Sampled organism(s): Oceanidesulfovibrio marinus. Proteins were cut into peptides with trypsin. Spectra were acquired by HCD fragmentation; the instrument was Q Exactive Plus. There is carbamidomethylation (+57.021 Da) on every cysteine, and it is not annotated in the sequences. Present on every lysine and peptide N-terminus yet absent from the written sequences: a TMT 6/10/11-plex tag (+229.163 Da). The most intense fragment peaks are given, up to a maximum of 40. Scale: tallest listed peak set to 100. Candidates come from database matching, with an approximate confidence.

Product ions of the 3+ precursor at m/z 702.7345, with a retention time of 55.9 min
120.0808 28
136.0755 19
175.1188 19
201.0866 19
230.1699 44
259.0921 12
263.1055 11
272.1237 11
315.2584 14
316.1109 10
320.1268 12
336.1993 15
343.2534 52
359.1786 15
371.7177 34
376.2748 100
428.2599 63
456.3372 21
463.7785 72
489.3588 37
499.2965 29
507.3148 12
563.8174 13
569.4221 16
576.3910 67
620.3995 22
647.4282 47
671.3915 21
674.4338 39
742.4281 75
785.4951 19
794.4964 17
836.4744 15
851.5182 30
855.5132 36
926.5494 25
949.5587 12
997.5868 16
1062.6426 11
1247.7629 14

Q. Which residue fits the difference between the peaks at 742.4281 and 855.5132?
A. Gap of 113.0851 observed, consistent with residue mass 113.0841 for leucine or isoleucine (L/I).

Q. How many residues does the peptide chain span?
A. 17 residues.

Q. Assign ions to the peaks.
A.
m/z 120.0808: Imm-F
m/z 201.0866: internal AE
m/z 230.1699: tag ion
m/z 259.0921: internal EE
m/z 272.1237: internal AAE
m/z 316.1109: internal EEG
m/z 376.2748: y1
m/z 489.3588: y2
m/z 576.3910: y3
m/z 647.4282: y4
m/z 671.3915: b5
m/z 742.4281: b6
m/z 794.4964: y5
m/z 851.5182: y6
m/z 855.5132: b7
m/z 926.5494: b8
m/z 997.5868: b9

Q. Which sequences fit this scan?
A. GAELAAIAAEEGFASLK (almost certain, 99%)

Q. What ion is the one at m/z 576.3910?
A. m/z 576.3910 is labelled y3, which refers to the last 3 residues (SLK), charge 1+.